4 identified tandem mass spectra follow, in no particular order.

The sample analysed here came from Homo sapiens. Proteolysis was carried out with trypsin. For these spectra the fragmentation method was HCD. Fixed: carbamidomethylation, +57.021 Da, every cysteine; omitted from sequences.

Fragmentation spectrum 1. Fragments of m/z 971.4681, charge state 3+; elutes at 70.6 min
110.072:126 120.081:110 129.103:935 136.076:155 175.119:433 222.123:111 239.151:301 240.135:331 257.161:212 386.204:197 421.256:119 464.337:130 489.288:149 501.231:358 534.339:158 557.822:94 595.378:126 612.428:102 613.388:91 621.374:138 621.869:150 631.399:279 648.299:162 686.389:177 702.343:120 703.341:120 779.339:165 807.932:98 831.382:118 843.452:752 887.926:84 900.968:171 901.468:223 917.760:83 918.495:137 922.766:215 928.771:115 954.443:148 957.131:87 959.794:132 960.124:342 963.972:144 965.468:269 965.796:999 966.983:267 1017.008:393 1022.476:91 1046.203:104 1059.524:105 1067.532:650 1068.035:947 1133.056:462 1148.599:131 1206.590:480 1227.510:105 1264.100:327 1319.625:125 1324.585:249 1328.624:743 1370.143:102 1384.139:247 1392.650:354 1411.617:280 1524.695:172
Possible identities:
1. KQEDFMTTMDANEEKINAVVETGRR | 0.99
Chemical formula: C120H198N36O44S2; Protein match: Spectrin beta chain, non-erythrocytic 1 (SPTBN1, Q01082)
Peak identities:
120.081 → b2-H2O^2
175.119 → y1
239.151 → b2-H2O
240.135 → b2-NH3
257.161 → b2
386.204 → b3
489.288 → y4
501.231 → b4
557.822 → y10^2
621.869 → y11^2
648.299 → b5
686.389 → y12^2
779.339 → b6
807.932 → y14^2
843.452 → y15^2
900.968 → y16^2
901.468 → y16^2 isotope
928.771 → y24^3
965.468 → prec-H2O^3
965.796 → prec-NH3^3
1017.008 → y18^2
1067.532 → y19^2
1068.035 → y19^2 isotope
1133.056 → y20^2
1206.590 → y21^2
1227.510 → b10
1264.100 → y22^2
1319.625 → y23-H2O^2
1328.624 → y23^2
1384.139 → y24-NH3^2
1392.650 → y24^2

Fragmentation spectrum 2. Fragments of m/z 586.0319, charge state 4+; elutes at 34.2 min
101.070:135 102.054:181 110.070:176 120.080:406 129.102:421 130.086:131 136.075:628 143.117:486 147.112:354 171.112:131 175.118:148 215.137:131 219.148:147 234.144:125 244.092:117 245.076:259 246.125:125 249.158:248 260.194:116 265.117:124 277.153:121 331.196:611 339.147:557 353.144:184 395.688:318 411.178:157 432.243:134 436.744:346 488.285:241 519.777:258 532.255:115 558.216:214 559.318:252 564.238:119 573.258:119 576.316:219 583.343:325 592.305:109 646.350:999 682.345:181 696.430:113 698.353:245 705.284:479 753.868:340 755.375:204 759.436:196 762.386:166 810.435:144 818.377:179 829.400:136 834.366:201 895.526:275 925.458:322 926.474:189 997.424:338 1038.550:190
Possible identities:
1. CLHM(ox)FLQDEIIDKSYTPSK | 0.99
Chemical formula: C103H161N25O33S2; Protein match: Sorting nexin-3 (SNX3, O60493)
Peak identities:
101.070 → imm Q
102.054 → imm E
110.070 → imm H
120.080 → imm F
129.102 → y1-H2O
130.086 → y1-NH3
136.075 → imm Y
147.112 → y1
234.144 → y2
244.092 → int. QD
245.076 → int. DE
246.125 → a2
265.117 → int. YT
331.196 → y3
353.144 → b5^2
411.178 → b3
432.243 → y4
519.777 → y9^2
558.216 → b4
576.316 → y10^2
682.345 → y6
698.353 → y12^2
705.284 → b5
753.868 → y13-NH3^2
762.386 → y13^2
810.435 → y7
818.377 → b6
925.458 → y8
1038.550 → y9

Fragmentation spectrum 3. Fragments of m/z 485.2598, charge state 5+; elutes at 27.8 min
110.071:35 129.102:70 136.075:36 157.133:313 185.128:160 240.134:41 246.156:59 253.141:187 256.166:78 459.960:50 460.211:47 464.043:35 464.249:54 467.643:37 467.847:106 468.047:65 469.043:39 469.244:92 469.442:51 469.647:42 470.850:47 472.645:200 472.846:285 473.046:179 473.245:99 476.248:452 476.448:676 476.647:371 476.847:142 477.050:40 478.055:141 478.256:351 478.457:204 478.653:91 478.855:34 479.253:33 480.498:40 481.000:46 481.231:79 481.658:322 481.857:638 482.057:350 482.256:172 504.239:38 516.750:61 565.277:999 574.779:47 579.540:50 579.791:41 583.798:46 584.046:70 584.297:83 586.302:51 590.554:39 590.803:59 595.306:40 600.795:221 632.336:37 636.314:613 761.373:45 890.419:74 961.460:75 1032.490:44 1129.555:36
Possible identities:
1. (ac)-MAGAGPKRRALAAPAAEEKEEAR | 0.90
Chemical formula: C101H172N34O33S; Protein match: Large neutral amino acids transporter small subunit 1 (SLC7A5, Q01650)
Peak identities:
240.134 → int. AAP
246.156 → y2
256.166 → int. ALA
481.231 → y8^2
481.658 → prec-H2O^5
481.857 → prec-NH3^5
482.057 → prec-NH3^5 isotope
482.256 → prec-NH3^5 2nd isotope
504.239 → y4
516.750 → y9^2
565.277 → y10^2
600.795 → y11^2
632.336 → y5
636.314 → y12^2
761.373 → y6
890.419 → y7
961.460 → y8
1032.490 → y9
1129.555 → y10

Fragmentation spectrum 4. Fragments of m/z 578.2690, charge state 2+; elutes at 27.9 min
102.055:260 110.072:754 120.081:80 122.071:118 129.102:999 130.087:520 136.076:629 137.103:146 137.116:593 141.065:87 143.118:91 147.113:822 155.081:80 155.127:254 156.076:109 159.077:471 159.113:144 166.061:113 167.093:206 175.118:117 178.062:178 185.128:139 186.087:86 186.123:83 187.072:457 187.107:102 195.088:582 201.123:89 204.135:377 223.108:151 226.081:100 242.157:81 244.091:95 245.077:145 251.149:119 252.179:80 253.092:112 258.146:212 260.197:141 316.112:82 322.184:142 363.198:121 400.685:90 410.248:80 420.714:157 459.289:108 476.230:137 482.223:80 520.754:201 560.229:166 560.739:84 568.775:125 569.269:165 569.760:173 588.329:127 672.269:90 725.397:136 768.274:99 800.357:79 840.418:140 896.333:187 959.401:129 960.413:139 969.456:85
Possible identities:
1. DAEN(deam)HEAQLK | 0.99
Chemical formula: C47H74N14O20; Protein match: Nuclear migration protein nudC (NUDC, Q9Y266)
Peak identities:
102.055 → imm E
110.072 → imm H
129.102 → y1-H2O
130.087 → y1-NH3
147.113 → y1
159.077 → a2
187.072 → b2
260.197 → y2
316.112 → b3
363.198 → y6^2
420.714 → y7^2
459.289 → y4
476.230 → y8-H2O^2
520.754 → y9^2
569.269 → prec-H2O^2
569.760 → prec-NH3^2
588.329 → y5
725.397 → y6
768.274 → b7
840.418 → y7
896.333 → b8
969.456 → y8